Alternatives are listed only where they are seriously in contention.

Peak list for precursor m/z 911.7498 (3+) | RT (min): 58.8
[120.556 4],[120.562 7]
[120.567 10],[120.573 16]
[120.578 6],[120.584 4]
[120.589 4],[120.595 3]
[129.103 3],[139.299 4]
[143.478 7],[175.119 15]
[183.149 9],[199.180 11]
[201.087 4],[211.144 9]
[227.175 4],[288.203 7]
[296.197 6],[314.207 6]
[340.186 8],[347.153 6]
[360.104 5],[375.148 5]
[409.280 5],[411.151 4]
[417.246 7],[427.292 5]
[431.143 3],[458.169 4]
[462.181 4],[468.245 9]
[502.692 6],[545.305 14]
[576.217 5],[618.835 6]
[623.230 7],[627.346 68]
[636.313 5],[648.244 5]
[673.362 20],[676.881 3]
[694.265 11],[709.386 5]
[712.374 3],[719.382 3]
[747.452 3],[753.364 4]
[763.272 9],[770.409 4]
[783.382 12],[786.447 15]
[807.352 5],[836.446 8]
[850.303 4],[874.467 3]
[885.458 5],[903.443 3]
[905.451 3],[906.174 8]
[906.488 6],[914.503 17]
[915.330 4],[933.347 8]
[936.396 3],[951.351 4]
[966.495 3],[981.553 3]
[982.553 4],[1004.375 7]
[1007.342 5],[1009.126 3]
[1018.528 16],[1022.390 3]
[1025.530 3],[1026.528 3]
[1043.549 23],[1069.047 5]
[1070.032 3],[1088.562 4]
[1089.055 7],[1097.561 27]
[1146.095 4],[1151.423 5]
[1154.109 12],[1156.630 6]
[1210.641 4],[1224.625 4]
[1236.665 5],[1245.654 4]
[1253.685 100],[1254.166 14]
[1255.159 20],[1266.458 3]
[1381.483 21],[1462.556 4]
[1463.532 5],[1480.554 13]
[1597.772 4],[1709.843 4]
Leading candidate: M[+57.0215]WSGEDSTAEDDVPLEQIQQEIR
Confidence in the match: speculative, 35%
Close rivals: [+57.0215]-MWSGEDSTAEDDVPLEQIQQEIR [speculative, 30%]
The fragments leave the site open.
Measured neutral mass: 2732.228 Da
Fragment matches for the first candidate: 175.12: y1 | 183.15: int PL-CO | 201.09: int AE | 211.14: int PL | 288.20: y2 | 340.19: int PLE | 347.15: a2 | 360.10: int EDD | 375.15: b2 | 417.25: y3 | 431.14: int AEDD | 462.18: b3 | 468.25: int PLEQ | 545.31: y4 | 618.84: y10-NH3++ | 627.35: y10++ | 648.24: b5 | 673.36: y5 | 676.88: y11++ | 709.39: int PLEQIQ | 763.27: b6 | 786.45: y6 | 850.30: b7 | 914.50: y7 | 933.35: b8-H2O | 951.35: b8 | 1004.38: b9-H2O | 1022.39: b9 | 1025.53: y8-H2O | 1026.53: y8-NH3 | 1043.55: y8 | 1151.42: b10 | 1156.63: y9 | 1236.67: y10-NH3 | 1253.69: y10 | 1266.46: b11 | 1381.48: b12 | 1480.55: b13

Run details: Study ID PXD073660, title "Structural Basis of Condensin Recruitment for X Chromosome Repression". The analysed material came from Caenorhabditis elegans. Sample details: treatment: BS3 cross-linking; dose: 0.5 mM BS3; extract: in-gel trypsin digest of cross-linked bands. Proteins were digested with trypsin. The measurements were made on Orbitrap Ascend.